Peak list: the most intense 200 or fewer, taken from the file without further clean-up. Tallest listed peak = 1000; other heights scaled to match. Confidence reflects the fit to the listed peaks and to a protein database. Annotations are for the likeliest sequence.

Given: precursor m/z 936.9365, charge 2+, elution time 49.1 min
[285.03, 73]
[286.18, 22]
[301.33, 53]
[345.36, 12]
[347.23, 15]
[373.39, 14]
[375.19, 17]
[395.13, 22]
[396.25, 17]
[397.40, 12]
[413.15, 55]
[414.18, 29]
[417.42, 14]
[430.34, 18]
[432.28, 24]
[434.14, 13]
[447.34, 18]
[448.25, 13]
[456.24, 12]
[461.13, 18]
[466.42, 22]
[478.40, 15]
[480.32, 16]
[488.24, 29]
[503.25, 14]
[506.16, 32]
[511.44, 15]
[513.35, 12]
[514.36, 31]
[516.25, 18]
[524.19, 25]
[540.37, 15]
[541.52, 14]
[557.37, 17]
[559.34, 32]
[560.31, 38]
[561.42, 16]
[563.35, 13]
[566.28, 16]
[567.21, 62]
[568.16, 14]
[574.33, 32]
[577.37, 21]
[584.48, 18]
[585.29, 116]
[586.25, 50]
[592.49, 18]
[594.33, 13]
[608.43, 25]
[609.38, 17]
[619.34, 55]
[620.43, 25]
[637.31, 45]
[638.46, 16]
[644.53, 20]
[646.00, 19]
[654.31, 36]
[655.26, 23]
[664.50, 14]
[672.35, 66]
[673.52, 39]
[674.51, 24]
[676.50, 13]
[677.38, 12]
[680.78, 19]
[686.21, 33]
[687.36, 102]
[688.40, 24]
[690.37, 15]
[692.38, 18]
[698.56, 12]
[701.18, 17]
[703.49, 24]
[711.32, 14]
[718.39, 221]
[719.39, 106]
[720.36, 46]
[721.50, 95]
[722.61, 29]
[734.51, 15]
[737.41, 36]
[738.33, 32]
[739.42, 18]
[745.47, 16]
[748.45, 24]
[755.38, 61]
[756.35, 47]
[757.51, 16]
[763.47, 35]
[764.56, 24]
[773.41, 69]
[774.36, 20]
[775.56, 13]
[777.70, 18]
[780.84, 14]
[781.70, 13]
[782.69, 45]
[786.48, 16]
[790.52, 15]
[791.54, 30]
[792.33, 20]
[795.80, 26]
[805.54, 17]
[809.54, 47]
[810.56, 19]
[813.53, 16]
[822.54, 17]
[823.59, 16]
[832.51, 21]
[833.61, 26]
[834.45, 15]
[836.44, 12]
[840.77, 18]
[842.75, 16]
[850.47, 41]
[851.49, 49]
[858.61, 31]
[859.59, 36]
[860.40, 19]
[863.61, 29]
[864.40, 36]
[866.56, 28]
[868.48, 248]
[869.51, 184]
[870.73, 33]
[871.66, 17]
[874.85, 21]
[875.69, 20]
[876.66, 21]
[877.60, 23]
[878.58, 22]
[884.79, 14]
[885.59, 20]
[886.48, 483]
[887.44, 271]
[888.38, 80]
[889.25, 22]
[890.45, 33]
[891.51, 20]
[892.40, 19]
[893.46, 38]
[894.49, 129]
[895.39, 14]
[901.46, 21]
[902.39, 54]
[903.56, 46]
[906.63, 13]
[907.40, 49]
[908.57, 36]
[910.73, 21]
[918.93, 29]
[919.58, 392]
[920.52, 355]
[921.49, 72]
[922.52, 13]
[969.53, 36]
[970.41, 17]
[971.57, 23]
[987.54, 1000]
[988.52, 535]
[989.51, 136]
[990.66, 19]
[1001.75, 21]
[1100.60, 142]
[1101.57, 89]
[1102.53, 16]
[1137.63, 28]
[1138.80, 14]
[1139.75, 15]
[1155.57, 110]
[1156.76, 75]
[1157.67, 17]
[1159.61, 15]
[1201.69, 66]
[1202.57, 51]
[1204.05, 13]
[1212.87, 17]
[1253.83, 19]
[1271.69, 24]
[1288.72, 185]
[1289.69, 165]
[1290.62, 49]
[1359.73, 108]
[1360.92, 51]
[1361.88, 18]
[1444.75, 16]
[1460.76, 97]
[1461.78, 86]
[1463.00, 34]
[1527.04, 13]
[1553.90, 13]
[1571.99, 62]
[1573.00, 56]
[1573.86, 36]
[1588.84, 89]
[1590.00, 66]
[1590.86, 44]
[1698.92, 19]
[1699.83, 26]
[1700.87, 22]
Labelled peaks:
y5: 574.33
y7: 718.39
y9: 890.45
y10: 987.54
y11: 1100.60
y12: 1201.69
y13: 1288.72
y14: 1359.73
y15: 1460.76
y16: 1588.84
b3: 413.15
b4: 514.36
b5: 585.29
b6: 672.35
b7: 773.41
b8: 886.48
b11: 1155.57
y10-H2O: 969.53
b6-H2O: 654.31
b7-H2O: 755.38
b8-H2O: 868.48
b11-H2O: 1137.63
b5 isotope: 586.25
y7 isotope: 719.39
b7 isotope: 774.36
b8 isotope: 887.44
y9 isotope: 891.51
y10-H2O isotope: 970.41
y10 isotope: 988.52
y11 isotope: 1101.57
b11-H2O isotope: 1138.80
b11 isotope: 1156.76
y12 isotope: 1202.57
y13 isotope: 1289.69
y14 isotope: 1360.92
y15 isotope: 1461.78
y16 isotope: 1590.00
Call: FHQTASTLPGDGSNLGDR
Confidence: 99%
PTMs: none
Formula: C78H121N25O29
Calculated monoisotopic mass: 1871.8762 Da
Precursor mass error: -9.5 ppm
Intensity explained: 49%
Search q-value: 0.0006
Specificity: one end was not made by the enzyme
Residues the ladder does not order: F1-H2, G10-D11, G12-S13, N14-R18

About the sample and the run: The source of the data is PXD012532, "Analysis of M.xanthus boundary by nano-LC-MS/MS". Sample source (organism): Myxococcus xanthus DK 1622. Sample details: strain: DK1622; material: colony cells from interaction zone; medium: CTT agar (1.5%); pairing: wild type with wild type (non-boundary); genotype: wild type. Protease for the digest: trypsin. Recorded with CID fragmentation (instrument: LTQ Orbitrap Velos). Fragment m/z values are accurate only to about 0.5.